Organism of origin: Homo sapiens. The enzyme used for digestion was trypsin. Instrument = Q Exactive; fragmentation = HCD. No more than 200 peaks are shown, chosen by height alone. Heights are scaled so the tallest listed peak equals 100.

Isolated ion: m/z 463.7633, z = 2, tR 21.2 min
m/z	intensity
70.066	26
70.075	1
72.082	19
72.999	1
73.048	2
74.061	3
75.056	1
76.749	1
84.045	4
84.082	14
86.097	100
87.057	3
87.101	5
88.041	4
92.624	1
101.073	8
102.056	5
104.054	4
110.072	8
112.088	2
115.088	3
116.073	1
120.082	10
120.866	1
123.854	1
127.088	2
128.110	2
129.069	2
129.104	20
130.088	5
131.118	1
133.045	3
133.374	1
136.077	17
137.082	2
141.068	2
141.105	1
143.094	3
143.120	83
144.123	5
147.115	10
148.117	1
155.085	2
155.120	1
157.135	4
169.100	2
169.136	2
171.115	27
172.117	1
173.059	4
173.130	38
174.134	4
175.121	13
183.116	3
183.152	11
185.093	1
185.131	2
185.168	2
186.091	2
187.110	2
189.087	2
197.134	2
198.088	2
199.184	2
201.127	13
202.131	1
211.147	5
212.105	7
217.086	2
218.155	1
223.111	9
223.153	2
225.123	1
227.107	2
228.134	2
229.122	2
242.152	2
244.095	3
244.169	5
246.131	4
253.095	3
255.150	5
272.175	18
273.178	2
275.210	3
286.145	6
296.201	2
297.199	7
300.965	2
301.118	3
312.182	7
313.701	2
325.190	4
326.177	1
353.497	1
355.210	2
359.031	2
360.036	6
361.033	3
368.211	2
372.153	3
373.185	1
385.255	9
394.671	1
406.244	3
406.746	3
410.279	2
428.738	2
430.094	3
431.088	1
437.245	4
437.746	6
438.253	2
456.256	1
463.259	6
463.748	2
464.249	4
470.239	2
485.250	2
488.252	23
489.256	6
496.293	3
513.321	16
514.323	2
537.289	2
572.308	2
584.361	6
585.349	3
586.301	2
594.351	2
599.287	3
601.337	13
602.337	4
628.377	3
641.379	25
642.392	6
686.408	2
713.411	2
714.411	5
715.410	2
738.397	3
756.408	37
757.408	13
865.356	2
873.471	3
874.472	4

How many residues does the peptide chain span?
9 residues in total.

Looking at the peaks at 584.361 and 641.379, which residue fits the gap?
A difference of 57.018 is observed; it matches glycine (G), residue mass 57.021.

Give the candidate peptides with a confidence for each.
GLDGAQIPR
Estimated probability: 0.99

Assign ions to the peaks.
70.07 P immonium
84.05 Q-NH3 immonium
86.10 L/I immonium
87.10 L/I immonium iso1
88.04 D immonium
101.07 Q immonium
112.09 R-NH3 immonium
143.12 a2
144.12 a2 iso1
171.12 b2
172.12 b2 iso1
173.06 int(DG)
175.12 y1
183.15 int(IP-CO)
201.13 int(LD-CO)
202.13 int(LD-CO) iso1
211.15 int(IP)
229.12 int(LD)
242.15 int(QI)
244.10 int(DGA)
255.15 y2-NH3
272.18 y2
273.18 y2 iso1
286.15 b3
372.15 int(DGAQ)
496.29 y4-NH3
513.32 y4
514.32 y4 iso1
584.36 y5
641.38 y6
738.40 y7-H2O
756.41 y7
757.41 y7 iso1